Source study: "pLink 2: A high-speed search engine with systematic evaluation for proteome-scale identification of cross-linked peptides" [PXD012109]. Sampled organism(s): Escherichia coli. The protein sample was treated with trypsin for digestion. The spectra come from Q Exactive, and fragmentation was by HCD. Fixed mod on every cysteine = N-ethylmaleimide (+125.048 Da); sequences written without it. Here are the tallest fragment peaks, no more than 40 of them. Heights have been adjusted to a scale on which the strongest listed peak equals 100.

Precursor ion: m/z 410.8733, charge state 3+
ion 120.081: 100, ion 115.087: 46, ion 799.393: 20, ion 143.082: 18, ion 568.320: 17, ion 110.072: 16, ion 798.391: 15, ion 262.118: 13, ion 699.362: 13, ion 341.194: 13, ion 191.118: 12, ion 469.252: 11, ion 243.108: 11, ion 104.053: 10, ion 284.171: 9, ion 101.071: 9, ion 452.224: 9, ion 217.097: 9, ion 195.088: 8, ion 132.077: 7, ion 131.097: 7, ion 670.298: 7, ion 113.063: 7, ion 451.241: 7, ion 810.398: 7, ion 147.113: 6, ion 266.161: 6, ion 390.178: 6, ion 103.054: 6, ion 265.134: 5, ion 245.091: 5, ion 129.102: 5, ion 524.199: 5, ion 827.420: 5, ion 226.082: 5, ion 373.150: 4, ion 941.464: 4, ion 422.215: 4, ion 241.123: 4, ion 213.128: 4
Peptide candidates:
1) AAFNQMVQGHK: confident
Formula: C53H83N17O15S
Share of listed intensity explained: 74%
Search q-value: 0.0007
Precursor neutral mass: 1229.598 Da
Residues whose order the peaks leave open: none
Assignments: immonium Q at 101.071, immonium M at 104.053, immonium H at 110.072, a2 at 115.087, immonium F at 120.081, y1-H2O at 129.102, b2 at 143.082, y1 at 147.113, int(GH) at 195.088, int(NQ) at 243.108, int(FN) at 262.118, y2-H2O at 266.161, y2 at 284.171, y3 at 341.194, int(FNQ) at 390.178, int(VQGH) at 422.215, y4-H2O at 451.241, y4-NH3 at 452.224, y4 at 469.252, y5 at 568.320, y6 at 699.362, y7-NH3 at 810.398, y7 at 827.420, y8 at 941.464